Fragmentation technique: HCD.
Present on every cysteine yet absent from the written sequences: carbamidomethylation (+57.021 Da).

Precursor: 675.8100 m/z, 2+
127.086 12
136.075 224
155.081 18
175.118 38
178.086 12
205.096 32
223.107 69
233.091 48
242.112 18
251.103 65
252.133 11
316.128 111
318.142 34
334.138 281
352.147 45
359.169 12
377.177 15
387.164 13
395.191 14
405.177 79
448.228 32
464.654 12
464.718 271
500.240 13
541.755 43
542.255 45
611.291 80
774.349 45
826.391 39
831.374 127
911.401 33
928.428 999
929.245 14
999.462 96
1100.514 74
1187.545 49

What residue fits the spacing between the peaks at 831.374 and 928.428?
Subtraction gives 97.054, which matches the residue mass of proline (P) (97.053).

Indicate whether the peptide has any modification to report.
No, nothing to report.

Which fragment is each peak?
175.118 is y1 +R; 448.228 is y3 +SW; 611.291 is y4 +Y; 774.349 is y5 +Y; 831.374 is y6 +G; 928.428 is y7 +P; 464.718 is y7++; 999.462 is y8 +A; 500.240 is y8++; 1100.514 is y9 +T; 1187.545 is y10 +S; 251.103 is b2 +YS; 352.147 is b3 +T; 911.401 is y7-NH3; 541.755 is y9-H2O++; 233.091 is b2-H2O; 334.138 is b3-H2O; 405.177 is b4-H2O; 223.107 is a2; 127.086 is internal PG-CO; 155.081 is internal PG; 318.142 is internal PGY; 136.075 is imm(Y); 542.255 is y9-H2O++ 13C

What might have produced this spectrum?
- YSTAPGYYSWR, 99%

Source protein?
Caspase-3 (CASP3, P42574), residues 197 to 207.

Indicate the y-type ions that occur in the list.
y1, y3, y4, y5, y6, y7, y8, y9 and y10.

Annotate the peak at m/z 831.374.
It is y6 at m/z 831.374: the last 6 residues (GYYSWR), charge 1+.

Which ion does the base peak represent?
The peak at m/z 928.428 comes from y7, that is, the last 7 residues (PGYYSWR), charge 1+.